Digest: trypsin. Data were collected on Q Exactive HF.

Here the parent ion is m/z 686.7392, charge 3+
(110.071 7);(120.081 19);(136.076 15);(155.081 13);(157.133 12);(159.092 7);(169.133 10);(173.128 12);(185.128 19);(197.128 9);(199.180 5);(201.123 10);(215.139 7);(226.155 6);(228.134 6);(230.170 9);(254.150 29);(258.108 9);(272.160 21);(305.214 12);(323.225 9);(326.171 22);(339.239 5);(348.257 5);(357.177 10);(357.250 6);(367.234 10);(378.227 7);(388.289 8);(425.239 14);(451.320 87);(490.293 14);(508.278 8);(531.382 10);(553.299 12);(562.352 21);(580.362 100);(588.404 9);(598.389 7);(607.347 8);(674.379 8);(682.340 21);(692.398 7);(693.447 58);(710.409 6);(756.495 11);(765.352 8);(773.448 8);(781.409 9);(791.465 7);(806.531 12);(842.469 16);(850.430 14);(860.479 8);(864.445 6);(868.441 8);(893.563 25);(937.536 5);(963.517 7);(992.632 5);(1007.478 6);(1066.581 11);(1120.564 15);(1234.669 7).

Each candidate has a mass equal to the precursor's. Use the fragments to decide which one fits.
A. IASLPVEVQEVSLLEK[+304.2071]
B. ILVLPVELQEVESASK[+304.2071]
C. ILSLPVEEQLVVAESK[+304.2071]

A
Count of matched b and y ions: 11 for A, 1 for B and 1 for C.

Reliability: high
Labelled peaks: y2 580.362; y1 451.320; y3 693.447; b3-H2O 254.150; y5 893.563; internal PVE 326.171; y2-H2O 562.352; internal PVEVQE 682.340; b3 272.160; b2 185.128; internal PVEV 425.239; internal SL-CO 173.128; a2 157.133; internal PVEVQ 553.299; y4 806.531; whole tag 305.214; b10 1066.581; internal SL 201.123; b4-H2O 367.234; internal EVQ 357.177; internal PV-CO 169.133; internal PV 197.128; internal QE 258.108; b7-H2O 692.398; b12-H2O 1234.669; b8-H2O 791.465; internal VQ 228.134; b7 710.409; b9 937.536; y6 992.632